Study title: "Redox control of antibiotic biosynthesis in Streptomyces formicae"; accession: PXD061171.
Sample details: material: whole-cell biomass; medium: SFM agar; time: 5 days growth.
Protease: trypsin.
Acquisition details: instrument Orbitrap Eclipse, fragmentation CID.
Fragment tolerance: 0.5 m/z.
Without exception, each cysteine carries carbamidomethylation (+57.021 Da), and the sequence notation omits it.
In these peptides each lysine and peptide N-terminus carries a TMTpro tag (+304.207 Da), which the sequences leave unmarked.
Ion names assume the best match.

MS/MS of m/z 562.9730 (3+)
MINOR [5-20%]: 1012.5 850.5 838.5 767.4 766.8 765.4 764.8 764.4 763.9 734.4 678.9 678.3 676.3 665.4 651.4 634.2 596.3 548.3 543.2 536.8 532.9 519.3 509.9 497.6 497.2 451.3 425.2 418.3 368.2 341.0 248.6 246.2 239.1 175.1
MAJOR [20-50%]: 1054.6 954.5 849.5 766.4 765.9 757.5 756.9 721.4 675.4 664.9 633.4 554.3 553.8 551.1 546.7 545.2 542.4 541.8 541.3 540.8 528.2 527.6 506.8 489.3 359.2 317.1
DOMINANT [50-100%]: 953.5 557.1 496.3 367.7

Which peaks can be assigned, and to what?
175.1 -> y1 | 246.2 -> y2 | 359.2 -> y3 | 496.3 -> y4 | 633.4 -> y5 | 317.1 -> y5^2+ | 734.4 -> y6 | 367.7 -> y6^2+ | 849.5 -> y7 | 425.2 -> y7^2+ | 1012.5 -> y8 | 506.8 -> y8^2+ | 418.3 -> b1 | 489.3 -> b2 | 675.4 -> b3 | 838.5 -> b4 | 953.5 -> b5 | 1054.6 -> b6 | 528.2 -> b6^2+ | 596.3 -> b7^2+ | 664.9 -> b8^2+ | 721.4 -> b9^2+ | 756.9 -> b10^2+ | 557.1 -> precursor-H2O^3+ | 497.2 -> y4 isotope | 634.2 -> y5 isotope | 676.3 -> b3 isotope | 850.5 -> y7 isotope | 954.5 -> b5 isotope

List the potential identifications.
IAWYDTHHLAR, probability 99%